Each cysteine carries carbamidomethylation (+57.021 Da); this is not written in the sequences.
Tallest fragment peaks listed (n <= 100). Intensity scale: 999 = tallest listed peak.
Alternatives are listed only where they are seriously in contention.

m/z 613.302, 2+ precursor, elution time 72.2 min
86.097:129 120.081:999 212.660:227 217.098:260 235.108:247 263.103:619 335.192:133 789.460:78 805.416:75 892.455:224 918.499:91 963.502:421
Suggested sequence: FDASDLEISTK
ID confidence: 0.90
Modifications: none | Chemical formula: C53H84N12O21 | Theoretical neutral mass: 1224.5874 Da | Explained intensity: 81% | Cleavages seen: 4 of 10 | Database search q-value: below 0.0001 | Neutral mass: 1224.589 Da | Stretches of unproven order: F1-D2, D5-I8, S9-K11
Fragment assignments:
86.097	imm L/I
120.081	imm F
235.108	a2
263.103	b2
335.192	y3
805.416	y7
892.455	y8
963.502	y9

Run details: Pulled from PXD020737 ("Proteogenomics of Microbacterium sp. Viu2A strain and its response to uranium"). Sampled organism(s): Microbacterium sp. Experimental condition: strain: Viu2A. The protein sample was treated with trypsin for digestion. MS instrument: Q Exactive HF.